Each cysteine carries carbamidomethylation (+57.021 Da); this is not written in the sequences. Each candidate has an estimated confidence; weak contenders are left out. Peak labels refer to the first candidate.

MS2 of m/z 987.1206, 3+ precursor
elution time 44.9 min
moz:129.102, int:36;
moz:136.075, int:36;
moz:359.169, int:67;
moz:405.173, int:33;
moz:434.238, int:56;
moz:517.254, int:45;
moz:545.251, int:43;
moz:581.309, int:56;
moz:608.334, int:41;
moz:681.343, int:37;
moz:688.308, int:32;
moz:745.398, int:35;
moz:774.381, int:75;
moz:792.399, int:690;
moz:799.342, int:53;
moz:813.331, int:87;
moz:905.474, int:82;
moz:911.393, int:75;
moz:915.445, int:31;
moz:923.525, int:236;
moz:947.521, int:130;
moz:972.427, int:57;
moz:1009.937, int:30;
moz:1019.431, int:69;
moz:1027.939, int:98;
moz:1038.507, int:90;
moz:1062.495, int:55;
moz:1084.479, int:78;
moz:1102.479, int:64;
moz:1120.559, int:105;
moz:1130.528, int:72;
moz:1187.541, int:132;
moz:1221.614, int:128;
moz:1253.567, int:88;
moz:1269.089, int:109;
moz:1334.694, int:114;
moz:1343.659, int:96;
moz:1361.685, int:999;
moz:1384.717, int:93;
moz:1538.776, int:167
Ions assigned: 129.102 = y1-H2O | 136.075 = Imm-Y | 359.169 = int. PNF | 405.173 = b4-H2O | 434.238 = y3 | 581.309 = y4 | 774.381 = y6-H2O | 792.399 = y6 | 813.331 = b14++ | 905.474 = y7 | 911.393 = b16-H2O++ | 915.445 = y16++ | 1019.431 = b18-NH3++ | 1027.939 = b18++ | 1084.479 = b19++ | 1120.559 = y9 | 1187.541 = y20++ | 1221.614 = y10 | 1269.089 = y21++ | 1334.694 = y11 | 1538.776 = y13
Proposed sequence: YGTTYDYEHGPHGFLTSQIPNFWTK
Match confidence: fairly high, 90%
Chemical formula: C139H187N33O40
Share of listed intensity explained: 50%
Protein: Uncharacterized protein (PPAR00522_LOCUS6734, A0A7S0YB30)
Location: 49-73
Neutral mass: 2958.340 Da
Order not shown by the fragments: Y1-T4, D6-H9, G10-H12, G13-F14, S17-Q18, P20-N21, W23-K25

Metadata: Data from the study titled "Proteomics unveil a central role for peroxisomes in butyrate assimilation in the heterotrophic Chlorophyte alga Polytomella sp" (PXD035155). Sample species: Polytomella sp. SAG 198.80. Sample details: strain: SAG 198.80; material: cells; medium: HAP medium with acetate (1 gC/L); time: exponential growth phase. Protein digestion was performed with trypsin. Analysis was carried out on Q Exactive HF.